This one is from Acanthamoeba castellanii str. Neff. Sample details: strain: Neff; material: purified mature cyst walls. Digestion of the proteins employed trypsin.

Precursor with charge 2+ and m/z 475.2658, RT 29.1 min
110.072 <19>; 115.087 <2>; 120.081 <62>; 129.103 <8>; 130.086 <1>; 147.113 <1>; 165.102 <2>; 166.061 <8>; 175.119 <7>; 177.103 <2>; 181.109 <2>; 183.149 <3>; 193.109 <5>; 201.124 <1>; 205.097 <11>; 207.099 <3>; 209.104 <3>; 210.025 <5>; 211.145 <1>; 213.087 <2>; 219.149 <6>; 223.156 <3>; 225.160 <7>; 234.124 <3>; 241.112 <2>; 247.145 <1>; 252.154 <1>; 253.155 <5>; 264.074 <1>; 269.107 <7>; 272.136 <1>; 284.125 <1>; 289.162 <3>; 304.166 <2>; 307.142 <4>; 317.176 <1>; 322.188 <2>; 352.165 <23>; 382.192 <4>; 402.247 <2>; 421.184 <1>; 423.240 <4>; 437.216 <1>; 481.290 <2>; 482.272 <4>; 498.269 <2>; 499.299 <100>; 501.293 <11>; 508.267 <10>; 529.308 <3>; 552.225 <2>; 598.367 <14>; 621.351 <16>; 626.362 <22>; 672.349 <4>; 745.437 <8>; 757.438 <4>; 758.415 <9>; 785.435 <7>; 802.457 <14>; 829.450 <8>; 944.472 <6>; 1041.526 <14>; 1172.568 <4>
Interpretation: FGFVPIGGR
Assignment confidence: 99%
PTMs: none
Chemical formula: C46H68N12O10
Monoisotopic mass: 948.5181 Da
Precursor error: -1.1 ppm
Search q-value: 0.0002
Source protein: Protein SEQ ID from patent family protein (ACA1_027790, L8HK75)
Residues: 21-29
Residues whose order the peaks leave open: none
Peak annotations: {"175.119": "y1+", "289.162": "y3+", "402.247": "y4+", "499.299": "y5+", "598.367": "y6+", "745.437": "y7+", "802.457": "y8+", "205.097": "b2+", "352.165": "b3+", "272.136": "y3-NH3+", "482.272": "y5-NH3+", "785.435": "y8-NH3+", "177.103": "a2+", "183.149": "int PI-CO", "211.145": "int PI", "219.149": "int FV-CO", "247.145": "int FV", "304.166": "int GFV", "120.081": "immonium F"}